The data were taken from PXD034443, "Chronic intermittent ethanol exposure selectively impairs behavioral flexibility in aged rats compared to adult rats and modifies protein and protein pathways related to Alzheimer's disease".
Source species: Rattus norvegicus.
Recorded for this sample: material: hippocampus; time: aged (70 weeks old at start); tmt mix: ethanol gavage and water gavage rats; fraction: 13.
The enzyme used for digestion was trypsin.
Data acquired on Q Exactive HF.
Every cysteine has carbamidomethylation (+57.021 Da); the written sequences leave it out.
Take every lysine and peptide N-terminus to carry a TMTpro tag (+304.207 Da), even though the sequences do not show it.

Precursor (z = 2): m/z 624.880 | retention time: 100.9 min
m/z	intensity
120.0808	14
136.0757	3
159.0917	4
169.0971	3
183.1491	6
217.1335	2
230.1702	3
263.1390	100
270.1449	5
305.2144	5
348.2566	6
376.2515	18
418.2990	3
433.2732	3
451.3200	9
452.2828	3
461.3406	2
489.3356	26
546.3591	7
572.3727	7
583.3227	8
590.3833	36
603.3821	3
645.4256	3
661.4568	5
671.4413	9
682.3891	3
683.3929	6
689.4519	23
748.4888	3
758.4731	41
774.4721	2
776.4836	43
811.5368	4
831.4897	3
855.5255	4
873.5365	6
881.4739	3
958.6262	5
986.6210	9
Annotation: y2 at 263.1390, b1 at 376.2515, b2 at 489.3356, b3 at 590.3833, b4 at 689.4519, b5 at 776.4836, b6 at 873.5365, b7 at 986.6210, b3-H2O at 572.3727, b4-H2O at 671.4413, b5-H2O at 758.4731, b6-H2O at 855.5255, a1 at 348.2566, a2 at 461.3406, a4 at 661.4568, a5 at 748.4888, a7 at 958.6262, immonium F at 120.0808, whole tag at 305.2144
Suggested sequence: AITVSPIPF
Probability: 99%
Not ruled out: none in contention
Elemental formula: C54[13C]7H98N10[15N]2O15
Bonds covered: 7 of 8
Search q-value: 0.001
Species: Rattus norvegicus
Neutral mass: 1247.745 Da
Specificity: one end was not made by the enzyme